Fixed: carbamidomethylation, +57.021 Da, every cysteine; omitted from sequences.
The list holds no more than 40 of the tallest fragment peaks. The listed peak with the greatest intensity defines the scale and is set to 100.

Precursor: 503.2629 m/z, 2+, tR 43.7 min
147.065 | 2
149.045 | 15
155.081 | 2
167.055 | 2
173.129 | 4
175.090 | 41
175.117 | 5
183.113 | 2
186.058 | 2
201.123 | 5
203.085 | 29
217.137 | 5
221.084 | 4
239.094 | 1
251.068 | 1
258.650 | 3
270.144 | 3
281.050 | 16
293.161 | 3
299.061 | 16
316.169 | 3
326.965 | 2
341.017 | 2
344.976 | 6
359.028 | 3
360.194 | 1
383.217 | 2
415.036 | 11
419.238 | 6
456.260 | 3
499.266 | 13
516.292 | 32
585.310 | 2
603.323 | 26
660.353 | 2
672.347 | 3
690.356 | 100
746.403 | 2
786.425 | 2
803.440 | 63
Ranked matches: {"AMISSPPFR": "confident"}
Mods: none
Mass error: -0.1 ppm
Intensity explained: 76%
Cleavages seen: 6 of 8
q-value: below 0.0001
Order taken from the database: A1-M2, P7-F8
Peak identities: 173.129 is int IS-CO; 175.090 is a2; 175.117 is y1; 183.113 is int IS-H2O; 201.123 is int IS; 203.085 is b2; 258.650 is y4++; 293.161 is y5-H2O++; 316.169 is b3; 419.238 is y3; 499.266 is y4-NH3; 516.292 is y4; 585.310 is y5-H2O; 603.323 is y5; 672.347 is y6-H2O; 690.356 is y6; 803.440 is y7

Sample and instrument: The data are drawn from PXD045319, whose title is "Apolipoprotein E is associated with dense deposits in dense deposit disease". Species: Homo sapiens. Sample conditions: material: laser-microdissected glomeruli (FFPE kidney biopsy); clinical group: C3 glomerulonephritis. The protease used was trypsin.